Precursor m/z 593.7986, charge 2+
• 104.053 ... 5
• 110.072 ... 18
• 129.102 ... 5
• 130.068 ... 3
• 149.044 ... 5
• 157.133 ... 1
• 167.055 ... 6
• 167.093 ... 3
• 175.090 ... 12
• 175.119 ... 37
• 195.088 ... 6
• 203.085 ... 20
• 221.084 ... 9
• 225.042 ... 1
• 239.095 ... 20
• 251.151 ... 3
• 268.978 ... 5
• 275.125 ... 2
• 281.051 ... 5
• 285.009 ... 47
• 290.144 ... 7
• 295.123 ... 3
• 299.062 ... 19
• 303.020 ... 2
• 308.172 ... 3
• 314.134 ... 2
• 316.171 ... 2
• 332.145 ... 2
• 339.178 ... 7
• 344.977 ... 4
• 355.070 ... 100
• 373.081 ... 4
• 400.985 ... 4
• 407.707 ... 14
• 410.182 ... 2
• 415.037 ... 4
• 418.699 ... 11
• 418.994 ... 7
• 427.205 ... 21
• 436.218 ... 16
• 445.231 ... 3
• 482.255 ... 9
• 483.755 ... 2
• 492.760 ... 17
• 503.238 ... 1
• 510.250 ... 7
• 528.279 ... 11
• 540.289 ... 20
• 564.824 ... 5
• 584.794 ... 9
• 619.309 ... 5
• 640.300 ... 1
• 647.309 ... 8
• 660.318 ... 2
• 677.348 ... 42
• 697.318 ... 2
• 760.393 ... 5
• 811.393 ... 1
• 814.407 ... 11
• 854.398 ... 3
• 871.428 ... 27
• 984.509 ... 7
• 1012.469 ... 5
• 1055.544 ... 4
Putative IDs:
1. MAIGHHIHDR: 99%
Mods: none
Protein: Myeloid leukemia factor 1 (MLF1, P58340)
Species: Homo sapiens
Precursor neutral mass: 1185.583 Da
Residues the ladder does not order: none
Annotated peaks: 104.053 imm M; 110.072 imm H; 167.093 int. GH-CO; 175.090 a2; 175.119 y1; 195.088 int. GH; 203.085 b2; 251.151 int. HI; 275.125 int. HH; 290.144 y2; 308.172 int. IGH; 316.171 b3; 332.145 int. GHH; 339.178 y5²⁺; 407.707 y6²⁺; 410.182 y3-NH3; 427.205 y3; 436.218 y7²⁺; 445.231 int. IGHH; 482.255 a5; 483.755 y8-H2O²⁺; 492.760 y8²⁺; 503.238 int. HIHD; 510.250 b5; 528.279 y9²⁺; 540.289 y4; 584.794 precursor-H2O²⁺; 619.309 a6; 647.309 b6; 660.318 y5-NH3; 677.348 y5; 760.393 b7; 814.407 y6; 854.398 y7-NH3; 871.428 y7; 984.509 y8; 1012.469 b9; 1055.544 y9

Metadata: Sample source (organism): Homo sapiens. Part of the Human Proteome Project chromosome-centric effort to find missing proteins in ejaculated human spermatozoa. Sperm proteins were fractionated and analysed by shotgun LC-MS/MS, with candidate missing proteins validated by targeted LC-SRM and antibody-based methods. Recorded for this sample: material: ejaculated spermatozoa. The peptides result from digestion with trypsin. The fragmentation method was HCD.